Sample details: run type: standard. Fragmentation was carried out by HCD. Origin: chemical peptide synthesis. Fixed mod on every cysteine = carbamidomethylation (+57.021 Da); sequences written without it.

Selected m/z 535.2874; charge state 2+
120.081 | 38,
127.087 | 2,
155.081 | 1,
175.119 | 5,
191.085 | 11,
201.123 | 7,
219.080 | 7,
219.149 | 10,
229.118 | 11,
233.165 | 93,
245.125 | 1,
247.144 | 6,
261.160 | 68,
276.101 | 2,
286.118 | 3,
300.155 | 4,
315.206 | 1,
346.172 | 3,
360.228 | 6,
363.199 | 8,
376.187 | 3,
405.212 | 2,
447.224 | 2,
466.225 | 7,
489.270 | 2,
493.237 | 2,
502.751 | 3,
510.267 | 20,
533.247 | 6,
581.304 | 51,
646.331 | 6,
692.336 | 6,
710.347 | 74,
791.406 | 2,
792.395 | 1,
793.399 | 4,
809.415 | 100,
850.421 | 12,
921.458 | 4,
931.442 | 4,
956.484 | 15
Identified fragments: y1 +R at 175.119, y3 +TS at 363.199, y4 +F at 510.267, y5 +A at 581.304, y6 +E at 710.347, y7 +V at 809.415, y7++ at 405.212, y8 +F at 956.484, b2 +LF at 261.160, b3 +V at 360.228, b4 +E at 489.270, y2-NH3 at 245.125, y3-NH3 at 346.172, y4-NH3 at 493.237, y6-H2O at 692.336, y7-H2O at 791.406, y7-NH3 at 792.395, a2 at 233.165, internal VE-CO at 201.123, internal FV-CO at 219.149, internal VE at 229.118, internal FV at 247.144, internal VEA at 300.155, internal FVE at 376.187, internal FVEA at 447.224, imm(F) at 120.081
Peptide: LFVEAFTSR
Certainty: 99%
Competing matches: n/a
Modified residues: none | Molecular formula: C50H76N12O14 | Theoretical neutral mass: 1068.5604 Da | Intensity explained: 88% | Cleavages seen: 7 of 8 | Neutral mass: 1068.560 Da